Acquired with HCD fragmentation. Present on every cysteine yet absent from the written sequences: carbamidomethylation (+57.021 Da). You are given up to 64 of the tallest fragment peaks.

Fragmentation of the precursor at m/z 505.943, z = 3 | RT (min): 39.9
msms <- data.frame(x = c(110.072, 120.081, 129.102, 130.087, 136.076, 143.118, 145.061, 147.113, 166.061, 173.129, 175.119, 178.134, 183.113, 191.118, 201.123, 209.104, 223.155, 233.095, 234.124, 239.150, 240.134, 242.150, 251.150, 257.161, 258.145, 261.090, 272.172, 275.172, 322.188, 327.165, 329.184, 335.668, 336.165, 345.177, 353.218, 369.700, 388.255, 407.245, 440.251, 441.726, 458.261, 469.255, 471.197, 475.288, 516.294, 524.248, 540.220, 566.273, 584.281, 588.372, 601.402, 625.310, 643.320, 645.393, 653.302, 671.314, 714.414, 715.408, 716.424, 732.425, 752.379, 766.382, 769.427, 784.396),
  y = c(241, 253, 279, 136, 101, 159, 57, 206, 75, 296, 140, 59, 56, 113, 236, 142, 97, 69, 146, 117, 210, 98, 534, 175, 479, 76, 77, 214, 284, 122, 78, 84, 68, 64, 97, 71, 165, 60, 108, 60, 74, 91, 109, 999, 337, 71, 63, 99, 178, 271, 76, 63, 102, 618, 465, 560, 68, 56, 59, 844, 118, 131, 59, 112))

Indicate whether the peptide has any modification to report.
No.

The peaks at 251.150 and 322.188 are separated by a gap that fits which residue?
The gap equals 71.038 and corresponds to alanine (A), which has a residue mass of 71.037.

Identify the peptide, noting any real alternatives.
LHAFDSLSGISLQK [firm, 99%]

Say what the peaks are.
- imm. H, 110.07
- imm. F, 120.08
- y1-H2O, 129.10
- y1-NH3, 130.09
- int SG, 145.06
- y1, 147.11
- int SL-CO, 173.13
- int SL-H2O, 183.11
- int SL, 201.12
- int HA, 209.10
- a2, 223.16
- int LQ, 242.15
- b2, 251.15
- y2-H2O, 257.16
- y2-NH3, 258.15
- y2, 275.17
- b3, 322.19
- int SLQ, 329.18
- b6++, 336.17
- int SLSG, 345.18
- y3, 388.26
- y4-NH3, 458.26
- b4, 469.26
- int HAFD, 471.20
- y4, 475.29
- b5-H2O, 566.27
- b5, 584.28
- y5, 588.37
- a6, 643.32
- y6, 645.39
- b6-H2O, 653.30
- b6, 671.31
- y7-H2O, 714.41
- y7, 732.43
- b7-H2O, 766.38
- b7, 784.40

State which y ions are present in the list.
y1, y2, y3, y4, y5, y6 and y7.

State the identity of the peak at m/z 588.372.
At m/z 588.372 the ion is y5, which denotes the last 5 residues (ISLQK), charge 1+.

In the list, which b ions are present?
b2, b3, b4, b5, b6 and b7.